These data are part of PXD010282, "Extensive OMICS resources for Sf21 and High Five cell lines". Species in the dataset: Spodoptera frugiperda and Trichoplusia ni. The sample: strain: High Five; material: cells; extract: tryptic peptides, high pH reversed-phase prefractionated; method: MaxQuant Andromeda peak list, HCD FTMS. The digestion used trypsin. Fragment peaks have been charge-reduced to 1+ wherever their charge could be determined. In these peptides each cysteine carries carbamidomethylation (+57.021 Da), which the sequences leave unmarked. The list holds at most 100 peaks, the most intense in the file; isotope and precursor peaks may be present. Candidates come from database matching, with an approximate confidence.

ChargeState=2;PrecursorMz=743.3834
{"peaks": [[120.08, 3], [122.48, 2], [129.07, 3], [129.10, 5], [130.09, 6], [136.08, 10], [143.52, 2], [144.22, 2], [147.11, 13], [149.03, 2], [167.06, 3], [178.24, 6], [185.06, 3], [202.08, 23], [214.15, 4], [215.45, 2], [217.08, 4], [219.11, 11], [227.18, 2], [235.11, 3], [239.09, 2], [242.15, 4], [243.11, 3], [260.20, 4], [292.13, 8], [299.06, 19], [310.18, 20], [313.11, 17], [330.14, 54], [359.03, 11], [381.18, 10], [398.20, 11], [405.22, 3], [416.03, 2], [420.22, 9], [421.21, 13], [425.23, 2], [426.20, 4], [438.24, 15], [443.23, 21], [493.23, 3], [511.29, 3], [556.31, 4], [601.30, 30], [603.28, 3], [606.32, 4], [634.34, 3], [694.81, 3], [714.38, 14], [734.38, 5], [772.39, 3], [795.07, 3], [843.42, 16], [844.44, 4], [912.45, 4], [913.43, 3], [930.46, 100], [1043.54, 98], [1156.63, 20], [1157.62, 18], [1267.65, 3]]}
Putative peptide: SNQLLSELYQYK, probability 0.99
Mods: none; Formula: C67H104N16O22; Intensity explained: 80%; Backbone bonds with an ion: 10 of 11; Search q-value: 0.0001; Protein: Midasin (LOC113494871, A0A7E5VLK3); Order not shown by the fragments: S1-N2
Labelled peaks:
y1: 147.11
y2: 310.18
y3: 438.24
y4: 601.30
y5: 714.38
y6: 843.42
y7: 930.46
y8: 1043.54
y9: 1156.63
b2: 202.08
b3: 330.14
b4: 443.23
b5: 556.31
b7: 772.39
y1-H2O: 129.10
y1-NH3: 130.09
y3-H2O: 420.22
y3-NH3: 421.21
y7-H2O: 912.45
y7-NH3: 913.43
y10-NH3: 1267.65
y10-NH3++: 634.34
b2-NH3: 185.06
b3-NH3: 313.11
b4-NH3: 426.20
p-H2O++: 734.38
internal QL-CO: 214.15
internal SE: 217.08
internal LL: 227.18
internal QL: 242.15
internal NQ: 243.11
internal YQ: 292.13
internal SELY: 493.23
immonium Y: 136.08